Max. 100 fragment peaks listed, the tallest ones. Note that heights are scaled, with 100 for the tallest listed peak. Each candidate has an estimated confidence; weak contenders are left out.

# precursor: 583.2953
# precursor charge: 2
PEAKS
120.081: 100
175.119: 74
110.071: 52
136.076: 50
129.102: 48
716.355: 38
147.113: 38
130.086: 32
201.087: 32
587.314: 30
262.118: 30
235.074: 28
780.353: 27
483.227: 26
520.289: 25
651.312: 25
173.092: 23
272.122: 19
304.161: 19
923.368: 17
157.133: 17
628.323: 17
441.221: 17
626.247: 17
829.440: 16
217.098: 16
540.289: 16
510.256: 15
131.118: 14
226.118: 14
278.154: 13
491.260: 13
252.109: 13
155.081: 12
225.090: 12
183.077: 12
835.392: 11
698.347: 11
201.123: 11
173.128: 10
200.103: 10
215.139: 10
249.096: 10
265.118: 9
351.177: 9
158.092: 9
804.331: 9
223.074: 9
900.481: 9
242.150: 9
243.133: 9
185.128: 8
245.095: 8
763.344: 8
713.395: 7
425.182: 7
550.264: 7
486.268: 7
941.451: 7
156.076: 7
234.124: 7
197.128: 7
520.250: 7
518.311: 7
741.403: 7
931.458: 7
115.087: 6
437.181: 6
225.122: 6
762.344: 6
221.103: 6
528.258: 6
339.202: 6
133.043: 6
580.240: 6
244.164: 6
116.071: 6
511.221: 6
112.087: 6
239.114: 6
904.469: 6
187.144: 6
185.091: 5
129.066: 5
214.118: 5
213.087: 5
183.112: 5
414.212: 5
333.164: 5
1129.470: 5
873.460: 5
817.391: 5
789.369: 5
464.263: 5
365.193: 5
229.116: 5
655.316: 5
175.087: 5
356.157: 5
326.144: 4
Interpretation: FNYIHNVMK
Posterior probability: 99%
Calculated mass: 1164.5750 Da | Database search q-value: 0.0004 | Source protein: Transcription termination factor 3, mitochondrial (LOC118273687, A0A2H1WCE3) | Protein positions: 257-265 | Precursor neutral mass: 1164.576 Da | Stretches of unproven order: F1-N2
Matched peaks: 110.071 imm(H); 120.081 imm(F); 129.102 y1-18; 130.086 y1-17; 136.076 imm(Y); 147.113 y1; 234.124 a2; 245.095 b2-17; 262.118 b2; 278.154 y2; 351.177 HNV internal; 365.193 IHN internal; 414.212 YIH internal; 425.182 b3; 464.263 IHNV internal; 491.260 y4; 520.250 b4-18; 528.258 NYIH internal; 628.323 y5; 741.403 y6; 789.369 b6; 904.469 y7

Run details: Species listed for the study: Spodoptera frugiperda and Trichoplusia ni. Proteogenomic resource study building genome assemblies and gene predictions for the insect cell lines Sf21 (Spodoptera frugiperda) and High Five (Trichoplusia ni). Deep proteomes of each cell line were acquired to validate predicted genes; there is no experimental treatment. The sample: strain: Sf21; material: cells; extract: tryptic peptides, high pH reversed-phase prefractionated; method: MaxQuant Andromeda peak list, HCD FTMS. Protein digestion was performed with trypsin. Fragment m/z values are singly charged equivalents where a charge could be assigned, and as recorded otherwise.